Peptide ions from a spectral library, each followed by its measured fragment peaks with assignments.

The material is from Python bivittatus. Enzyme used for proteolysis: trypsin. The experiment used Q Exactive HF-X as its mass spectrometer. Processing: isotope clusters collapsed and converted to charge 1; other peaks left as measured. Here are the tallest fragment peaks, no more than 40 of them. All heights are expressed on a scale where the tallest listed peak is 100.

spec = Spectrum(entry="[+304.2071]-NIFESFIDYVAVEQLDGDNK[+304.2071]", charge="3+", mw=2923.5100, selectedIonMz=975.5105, ions=[
    (120.0810, 51, "imm(F)"),
    (136.0757, 57, "imm(Y)"),
    (229.1181, 8, "int ID"),
    (240.0976, 8, "int EQ-H2O"),
    (258.1084, 7, "int EQ"),
    (305.2142, 11, "intact tag"),
    (376.1867, 12, "int FID"),
    (388.2880, 16),
    (419.2572, 8, "b1+"),
    (451.3197, 27, "y1+"),
    (463.2185, 14, "int SFID"),
    (532.3412, 22, "b2+"),
    (565.3629, 37, "y2+"),
    (679.4097, 27, "b3+"),
    (737.4109, 48, "y4+"),
    (781.4773, 10),
    (808.4518, 56, "b4+"),
    (852.4379, 57, "y5+"),
    (877.4733, 64, "b5-H2O+"),
    (895.4835, 52, "b5+"),
    (944.5406, 14),
    (965.5216, 28, "y6+"),
    (1014.5566, 9, "a6+"),
    (1024.5411, 71, "b6-H2O+"),
    (1038.5941, 33),
    (1042.5522, 72, "b6+"),
    (1057.6234, 10),
    (1076.5562, 11, "y7-NH3+"),
    (1093.5801, 12, "y7+"),
    (1155.6359, 69, "b7+"),
    (1204.6108, 7, "y8-H2O+"),
    (1222.6215, 20, "y8+"),
    (1270.6633, 100, "b8+"),
    (1321.6910, 9, "y9+"),
    (1386.7592, 9),
    (1392.7281, 11, "y10+"),
    (1433.7263, 37, "b9+"),
    (1457.7957, 14),
    (1532.7944, 26, "b10+"),
    (1603.8308, 13, "b11+")
])
Match probability: 0.99

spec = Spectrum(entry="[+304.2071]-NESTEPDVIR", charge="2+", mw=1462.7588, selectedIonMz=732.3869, ions=[
    (110.0716, 4),
    (158.0923, 3, "y1-NH3+"),
    (175.1190, 23, "y1+"),
    (213.0870, 5),
    (230.1702, 8),
    (233.1803, 4),
    (271.1763, 3, "y2-NH3+"),
    (288.2031, 4, "y2+"),
    (305.2144, 8, "intact tag"),
    (312.1552, 3, "int PDV"),
    (321.2096, 5),
    (323.2250, 7),
    (376.2514, 4),
    (387.2712, 33, "y3+"),
    (419.2574, 4, "b1+"),
    (451.3202, 4),
    (548.2999, 4, "b2+"),
    (599.3514, 26, "y5+"),
    (635.3322, 3, "b3+"),
    (661.3416, 6),
    (704.3818, 3),
    (736.3792, 5, "b4+"),
    (865.4227, 16, "b5+"),
    (916.4738, 9, "y8+"),
    (1045.5164, 4, "y9+"),
    (1077.5020, 12, "b7+"),
    (1176.5712, 4, "b8+"),
    (1231.5927, 3),
    (1234.6012, 3),
    (1285.6060, 11),
    (1288.6207, 6),
    (1290.6219, 8),
    (1303.6310, 70),
    (1306.6414, 63),
    (1331.6240, 4),
    (1334.6259, 4),
    (1445.7435, 9),
    (1463.7644, 100, "p+"),
    (1935.9716, 3),
    (1940.9900, 4)
])
Match probability: 0.99

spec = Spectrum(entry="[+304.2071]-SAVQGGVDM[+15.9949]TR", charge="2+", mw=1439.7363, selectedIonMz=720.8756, ions=[
    (175.1190, 5, "y1+"),
    (209.6355, 2),
    (230.1702, 3),
    (259.1400, 3, "y2-NH3+"),
    (276.1668, 2, "y2+"),
    (284.1354, 2),
    (305.2145, 1, "intact tag"),
    (359.2038, 12, "y3-CH4SO+"),
    (392.2464, 3, "b1+"),
    (423.2021, 5, "y3+"),
    (463.2831, 4, "b2+"),
    (534.3572, 2, "a3+"),
    (562.3519, 6, "b3+"),
    (679.8724, 1),
    (687.3422, 3, "y7-CH4SO+"),
    (690.4106, 4, "b4+"),
    (710.7690, 2),
    (711.8694, 1, "p-H2O++"),
    (804.4540, 3, "b6+"),
    (815.4011, 2, "y8-CH4SO+"),
    (875.5262, 3, "a7+"),
    (903.5229, 2, "b7+"),
    (914.4678, 2, "y9-CH4SO+"),
    (985.5066, 3, "y10-CH4SO+"),
    (990.5541, 3, "a8+"),
    (1018.5495, 8, "b8+"),
    (1072.5383, 2),
    (1147.5822, 4, "b9-H2O+"),
    (1203.6042, 7),
    (1215.6055, 9),
    (1221.6266, 75),
    (1246.6077, 3),
    (1249.6252, 2),
    (1266.6017, 2),
    (1280.6039, 4),
    (1285.6251, 19),
    (1291.6907, 2),
    (1376.7446, 100),
    (1425.7198, 3),
    (1440.7413, 40, "p+")
])
Match probability: 0.99

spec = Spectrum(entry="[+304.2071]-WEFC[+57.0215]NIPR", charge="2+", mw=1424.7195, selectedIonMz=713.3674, ions=[
    (110.0717, 6),
    (112.0873, 2, "imm(R-NH3)"),
    (120.0811, 7, "imm(F)"),
    (136.0757, 4),
    (158.0926, 2, "y1-NH3+"),
    (175.1191, 7, "y1+"),
    (230.1703, 6),
    (233.1804, 2),
    (255.1453, 12, "y2-NH3+"),
    (272.1718, 13, "y2+"),
    (275.0809, 3),
    (305.2146, 5, "intact tag"),
    (323.2254, 5),
    (385.2559, 3, "y3+"),
    (422.1489, 2, "int FC[+57.0215]N"),
    (451.3201, 5),
    (463.2994, 3, "a1+"),
    (482.2718, 3, "y4-NH3+"),
    (491.2937, 5, "b1+"),
    (499.2989, 2, "y4+"),
    (620.3367, 9, "b2+"),
    (767.4045, 6, "b3+"),
    (806.3979, 12, "y6+"),
    (927.4352, 4, "b4+"),
    (935.4407, 5, "y7+"),
    (993.4260, 2),
    (999.4445, 3),
    (1041.4784, 11, "b5+"),
    (1121.5204, 4),
    (1154.5614, 3, "b6+"),
    (1193.5530, 3),
    (1196.5621, 4),
    (1247.5645, 8),
    (1252.5807, 17),
    (1264.5887, 57),
    (1269.6044, 100),
    (1292.5829, 4),
    (1297.5981, 6),
    (1329.6603, 3),
    (1425.7266, 45, "p+")
])
Match probability: 0.99

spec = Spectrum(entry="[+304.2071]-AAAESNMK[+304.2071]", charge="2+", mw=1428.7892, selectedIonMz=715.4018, ions=[
    (173.1496, 2),
    (230.1702, 17),
    (232.1768, 1),
    (233.1802, 2),
    (272.1717, 3),
    (305.2144, 8, "intact tag"),
    (348.2566, 6, "a1+"),
    (376.2516, 18, "b1+"),
    (388.2881, 3),
    (419.2937, 1, "a2+"),
    (447.2889, 11, "b2+"),
    (451.3201, 14, "y1+"),
    (518.3260, 9, "b3+"),
    (582.3606, 7, "y2+"),
    (619.3739, 2, "a4+"),
    (627.3131, 2),
    (647.3688, 12, "b4+"),
    (696.4033, 6, "y3+"),
    (706.3997, 2, "p-H2O++"),
    (734.4005, 5, "b5+"),
    (783.4356, 12, "y4+"),
    (820.4489, 2, "a6+"),
    (830.4317, 1, "b6-H2O+"),
    (848.4436, 12, "b6+"),
    (899.4332, 2),
    (912.4789, 5, "y5+"),
    (951.4887, 2, "a7+"),
    (979.4835, 7, "b7+"),
    (983.5151, 7, "y6+"),
    (997.4944, 2),
    (1044.5107, 3),
    (1054.5527, 9, "y7+"),
    (1125.5895, 5),
    (1200.6331, 6),
    (1244.6559, 2),
    (1256.6548, 13),
    (1274.6777, 100),
    (1301.6687, 2),
    (1412.7723, 3),
    (1429.7971, 68, "p+")
])
Match probability: 0.99